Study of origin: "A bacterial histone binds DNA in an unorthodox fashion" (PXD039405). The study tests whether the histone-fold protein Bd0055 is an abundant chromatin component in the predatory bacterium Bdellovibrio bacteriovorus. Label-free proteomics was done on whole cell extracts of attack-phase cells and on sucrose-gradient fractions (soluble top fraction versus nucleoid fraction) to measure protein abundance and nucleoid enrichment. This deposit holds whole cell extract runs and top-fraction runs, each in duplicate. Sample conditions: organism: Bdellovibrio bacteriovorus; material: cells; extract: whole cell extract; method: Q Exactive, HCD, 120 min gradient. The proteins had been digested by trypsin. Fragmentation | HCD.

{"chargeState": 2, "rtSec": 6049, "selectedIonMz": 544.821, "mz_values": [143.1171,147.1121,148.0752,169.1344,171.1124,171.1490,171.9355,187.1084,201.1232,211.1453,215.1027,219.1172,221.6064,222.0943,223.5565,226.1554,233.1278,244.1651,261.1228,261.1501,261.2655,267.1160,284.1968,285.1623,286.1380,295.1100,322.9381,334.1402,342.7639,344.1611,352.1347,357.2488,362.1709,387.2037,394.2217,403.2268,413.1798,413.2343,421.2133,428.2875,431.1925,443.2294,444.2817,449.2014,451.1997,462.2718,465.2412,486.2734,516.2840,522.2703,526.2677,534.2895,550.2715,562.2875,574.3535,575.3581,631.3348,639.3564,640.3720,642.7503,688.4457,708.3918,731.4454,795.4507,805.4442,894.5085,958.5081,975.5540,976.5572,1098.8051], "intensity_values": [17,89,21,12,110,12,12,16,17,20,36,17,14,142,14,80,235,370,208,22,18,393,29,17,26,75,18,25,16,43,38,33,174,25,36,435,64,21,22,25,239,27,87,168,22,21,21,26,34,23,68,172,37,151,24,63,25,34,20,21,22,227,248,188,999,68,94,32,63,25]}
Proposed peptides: {"LGIPYTSLPK": "confident"}
PTMs: none; Formula: C52H85N11O14; Calculated monoisotopic mass: 1087.6277 Da; Intensity explained: 57%; Bond coverage: 8 of 9; Protein match: UDP-N-acetylmuramate:L-alanyl-gamma-D-glutamyl-meso-diaminopimelate ligase (B9G79_09325, A0A1Z3N8F0); Observed mass: 1087.627 Da
Explained peaks:
  147.1121 y1+ +K
  244.1651 y2+ +P
  357.2488 y3+ +L
  444.2817 y4+ +S
  708.3918 y6+ +YT
  805.4442 y7+ +P
  403.2268 y7++
  975.5540 y9+ +GI
  171.1124 b2+ +LG
  284.1968 b3+ +I
  226.1554 y2-H2O+
  394.2217 y7-H2O++
  143.1171 a2+
  201.1232 SL internal
  211.1453 IP internal
  233.1278 PY-CO internal
  261.1228 PY internal
  344.1611 PYT-H2O internal
  362.1709 PYT internal
  449.2014 PYTS internal
  562.2875 PYTSL internal
Probable second peptide in the scan: MYGVFM[Oxidation]VVK, 2+, precursor 545.28. Ions: b2+ 295.1100, b3+ 352.1347, b4+ 451.1997, y5+ 639.3564, y8+ 958.5081